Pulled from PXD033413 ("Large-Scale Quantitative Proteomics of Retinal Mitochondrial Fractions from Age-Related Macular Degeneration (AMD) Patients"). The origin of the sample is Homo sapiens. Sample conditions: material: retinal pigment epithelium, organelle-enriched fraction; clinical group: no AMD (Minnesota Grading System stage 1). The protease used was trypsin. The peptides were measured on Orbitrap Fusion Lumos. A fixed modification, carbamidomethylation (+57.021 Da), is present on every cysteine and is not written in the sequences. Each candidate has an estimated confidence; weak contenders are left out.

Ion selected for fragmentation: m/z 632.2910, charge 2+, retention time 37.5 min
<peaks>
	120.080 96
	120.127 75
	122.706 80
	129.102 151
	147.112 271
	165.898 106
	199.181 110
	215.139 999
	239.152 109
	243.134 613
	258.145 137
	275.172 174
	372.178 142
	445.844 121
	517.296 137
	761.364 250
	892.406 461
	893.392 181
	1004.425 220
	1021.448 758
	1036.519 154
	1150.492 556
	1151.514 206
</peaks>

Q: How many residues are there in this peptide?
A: Its length is 10 residues.

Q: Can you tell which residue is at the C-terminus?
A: K = lysine.

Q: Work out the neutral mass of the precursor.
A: 1262.567 Da, obtained as 2 × (m/z − 1.00728).

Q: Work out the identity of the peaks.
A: y1 = 147.112 | y2 = 275.172 | y4 = 517.296 | y6 = 761.364 | y7 = 892.406 | y8 = 1021.448 | y9 = 1150.492 | b2 = 243.134 | b3 = 372.178 | y1-H2O = 129.102 | y2-NH3 = 258.145 | y8-NH3 = 1004.425 | a2 = 215.139

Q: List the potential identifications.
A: IEEMEDELQK - 99%

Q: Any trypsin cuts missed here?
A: Missed cleavages: none.